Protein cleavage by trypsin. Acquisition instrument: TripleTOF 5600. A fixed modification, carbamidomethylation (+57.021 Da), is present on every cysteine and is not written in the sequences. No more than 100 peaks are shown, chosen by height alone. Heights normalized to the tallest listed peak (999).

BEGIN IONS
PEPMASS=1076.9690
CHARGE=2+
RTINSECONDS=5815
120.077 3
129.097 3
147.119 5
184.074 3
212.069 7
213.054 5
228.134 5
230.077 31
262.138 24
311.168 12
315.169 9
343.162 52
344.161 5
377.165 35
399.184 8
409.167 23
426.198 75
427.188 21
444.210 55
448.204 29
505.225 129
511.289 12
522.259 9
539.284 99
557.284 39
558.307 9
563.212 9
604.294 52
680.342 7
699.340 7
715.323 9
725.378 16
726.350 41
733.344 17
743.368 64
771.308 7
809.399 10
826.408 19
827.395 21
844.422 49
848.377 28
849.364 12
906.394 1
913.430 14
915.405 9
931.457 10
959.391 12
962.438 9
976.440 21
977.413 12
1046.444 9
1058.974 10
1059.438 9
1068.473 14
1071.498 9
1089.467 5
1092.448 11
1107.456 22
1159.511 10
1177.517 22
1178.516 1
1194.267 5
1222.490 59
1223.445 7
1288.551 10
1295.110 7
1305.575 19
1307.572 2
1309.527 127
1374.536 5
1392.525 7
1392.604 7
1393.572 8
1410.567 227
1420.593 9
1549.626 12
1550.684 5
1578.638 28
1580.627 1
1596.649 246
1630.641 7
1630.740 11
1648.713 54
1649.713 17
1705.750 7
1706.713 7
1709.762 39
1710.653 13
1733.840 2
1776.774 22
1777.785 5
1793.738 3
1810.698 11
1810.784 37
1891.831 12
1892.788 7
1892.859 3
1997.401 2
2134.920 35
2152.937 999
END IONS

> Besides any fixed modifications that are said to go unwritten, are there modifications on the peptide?
No modifications to list.

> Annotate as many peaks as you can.
212.069 [b(2)-H2O] | 213.054 [b(2)-NH3] | 228.134 [internal-NL] | 230.077 [b(2)] | 262.138 [y(2)] | 315.169 [a(3)] | 343.162 [b(3)] | 377.165 [y(3)] | 426.198 [b(4)-H2O] | 427.188 [b(4)-NH3] | 444.210 [b(4)] | 448.204 [y(4)] | 505.225 [y(5)] | 539.284 [b(5)-H2O] | 557.284 [b(5)] | 604.294 [y(6)] | 715.323 [y(7)-H2O] | 726.350 [b(6)-NH3] | 733.344 [y(7)] | 743.368 [b(6)] | 826.408 [b(7)-H2O] | 827.395 [b(7)-NH3] | 844.422 [b(7)] | 848.377 [y(8)] | 913.430 [b(8)-H2O] | 931.457 [b(8)] | 959.391 [y(9)-NH3] | 962.438 [y(17)^2] | 1068.473 [precursor-NH3^2] | 1089.467 [y(10)-H2O] | 1107.456 [y(10)] | 1159.511 [b(10)-H2O] | 1177.517 [b(10)] | 1178.516 [b(10)+i] | 1222.490 [y(11)] | 1288.551 [b(11)-NH3] | 1305.575 [b(11)] | 1309.527 [y(12)] | 1392.604 [a(12)] | 1410.567 [y(13)] | 1420.593 [b(12)] | 1549.626 [b(13)] | 1578.638 [y(14)-H2O] | 1596.649 [y(14)] | 1648.713 [b(14)] | 1649.713 [b(14)+i] | 1705.750 [b(15)] | 1776.774 [b(16)] | 1777.785 [b(16)+i] | 1793.738 [y(16)-NH3] | 1810.784 [y(16)] | 1891.831 [b(17)] | 2152.937 [precursor]

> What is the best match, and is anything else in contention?
DNLTLWTSDMQDEVGADDK (secure)

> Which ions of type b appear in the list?
b2, b3, b4, b5, b6, b7, b8, b10, b11, b12, b13, b14, b15, b16 and b17.

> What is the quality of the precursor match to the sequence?
The m/z calculates to 1076.9706, so the error is -1.5 ppm.

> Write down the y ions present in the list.
y2, y3, y4, y5, y6, y7, y8, y10, y11, y12, y13, y14, y16 and y17.